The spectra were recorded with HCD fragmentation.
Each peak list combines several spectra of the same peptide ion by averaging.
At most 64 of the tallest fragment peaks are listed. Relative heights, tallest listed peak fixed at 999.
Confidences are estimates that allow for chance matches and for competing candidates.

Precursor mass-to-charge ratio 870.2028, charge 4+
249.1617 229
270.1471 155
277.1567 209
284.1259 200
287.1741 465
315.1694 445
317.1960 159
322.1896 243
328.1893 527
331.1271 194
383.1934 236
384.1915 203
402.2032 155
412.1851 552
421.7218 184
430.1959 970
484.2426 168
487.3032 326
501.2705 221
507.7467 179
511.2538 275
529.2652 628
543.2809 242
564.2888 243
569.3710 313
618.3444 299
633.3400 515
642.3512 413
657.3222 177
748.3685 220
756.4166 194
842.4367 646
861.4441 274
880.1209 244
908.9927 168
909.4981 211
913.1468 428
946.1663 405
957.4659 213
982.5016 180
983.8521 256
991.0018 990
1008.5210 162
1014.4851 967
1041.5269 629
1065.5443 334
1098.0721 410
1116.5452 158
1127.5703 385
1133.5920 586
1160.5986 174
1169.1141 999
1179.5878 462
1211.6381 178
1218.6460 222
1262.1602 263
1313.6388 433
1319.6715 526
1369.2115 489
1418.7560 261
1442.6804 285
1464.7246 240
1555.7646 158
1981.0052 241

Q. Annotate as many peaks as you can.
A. y3 = 317.1960, y5 = 487.3032, y6 = 618.3444, y8 = 842.4367, y8²⁺ = 421.7218, y9 = 957.4659, y10 = 1014.4851, y10²⁺ = 507.7467, y11 = 1127.5703, y11²⁺ = 564.2888, y13 = 1313.6388, y13²⁺ = 657.3222, y14 = 1442.6804, y15 = 1555.7646, y19 = 1981.0052, y19²⁺ = 991.0018, y20²⁺ = 1041.5269, y21²⁺ = 1098.0721, y22²⁺ = 1133.5920, y23²⁺ = 1169.1141, y24²⁺ = 1218.6460, y25²⁺ = 1262.1602, y26²⁺ = 1319.6715, y26³⁺ = 880.1209, y27²⁺ = 1369.2115, y27³⁺ = 913.1468, y28²⁺ = 1418.7560, y28³⁺ = 946.1663, y29³⁺ = 983.8521, b4 = 315.1694, b5 = 430.1959, b6 = 529.2652, b7 = 642.3512, y23-NH3²⁺ = 1160.5986, b5-H2O = 412.1851, b6-H2O = 511.2538, a4 = 287.1741, a5 = 402.2032, a6 = 501.2705, internal DVI = 328.1893

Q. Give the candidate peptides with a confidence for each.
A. SGAVDVIVVDSVAALTPKAEIEGEIGDSHMGLAAR (prob. 0.99)

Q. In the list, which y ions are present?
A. y3, y5, y6, y8, y9, y10, y11, y13, y14, y15, y19, y20, y21, y22, y23, y24, y25, y26, y27, y28 and y29.

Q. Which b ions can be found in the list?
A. b4, b5, b6 and b7.

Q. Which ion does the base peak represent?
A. The peak at m/z 1169.1141 is the ion y23²⁺, which here means the last 23 residues (AALTPKAEIEGEIGDSHMGLAAR), charge 2+.